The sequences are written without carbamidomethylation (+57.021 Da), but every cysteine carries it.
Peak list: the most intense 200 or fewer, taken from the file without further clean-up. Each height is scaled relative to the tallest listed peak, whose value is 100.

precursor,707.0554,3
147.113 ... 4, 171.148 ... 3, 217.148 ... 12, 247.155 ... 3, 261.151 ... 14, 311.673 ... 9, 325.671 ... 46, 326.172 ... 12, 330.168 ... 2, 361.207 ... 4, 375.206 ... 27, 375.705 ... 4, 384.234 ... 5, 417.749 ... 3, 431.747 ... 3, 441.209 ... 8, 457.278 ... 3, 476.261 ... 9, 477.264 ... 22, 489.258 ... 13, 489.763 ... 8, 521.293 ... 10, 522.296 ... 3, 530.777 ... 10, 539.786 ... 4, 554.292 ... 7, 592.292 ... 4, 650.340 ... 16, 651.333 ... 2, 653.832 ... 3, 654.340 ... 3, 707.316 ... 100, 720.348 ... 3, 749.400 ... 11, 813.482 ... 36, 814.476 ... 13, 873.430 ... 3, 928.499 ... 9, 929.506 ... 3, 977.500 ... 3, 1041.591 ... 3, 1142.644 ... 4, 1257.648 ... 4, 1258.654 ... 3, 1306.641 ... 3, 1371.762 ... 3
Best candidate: RAVGHEVIDTLDPSQQIIK, probability 99%
Modifications: none | Calculated mass: 2118.1433 Da | Mass error: +0.5 ppm | Intensity explained: 58% | Bond coverage: 10 of 18
Marked peaks: 147.113: y1, 813.482: y7, 928.499: y8, 1041.591: y9, 1142.644: y10, 1257.648: y11, 384.234: b4, 521.293: b5, 261.151: b5++, 650.340: b6, 325.671: b6++, 749.400: b7, 375.206: b7++, 431.747: b8++, 977.500: b9, 489.258: b9++, 539.786: b10++, 653.832: b12++, 530.777: b10-H2O++, 326.172: LDP internal, 441.209: PSQQ internal, 554.292: PSQQI internal, 375.705: b7++ isotope, 489.763: b9++ isotope, 522.296: b5 isotope, 654.340: b12++ isotope, 929.506: y8 isotope, 1258.654: y11 isotope

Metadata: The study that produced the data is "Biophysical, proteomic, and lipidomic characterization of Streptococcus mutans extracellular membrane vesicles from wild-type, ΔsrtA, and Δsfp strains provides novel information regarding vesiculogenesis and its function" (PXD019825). Material from Streptococcus mutans serotype C was analysed. Sample details: material: cytoplasmic membrane; medium: Terleckyj defined medium; genotype: srtA deletion. Proteins were cut into peptides with trypsin. The instrument in this experiment was Q Exactive HF.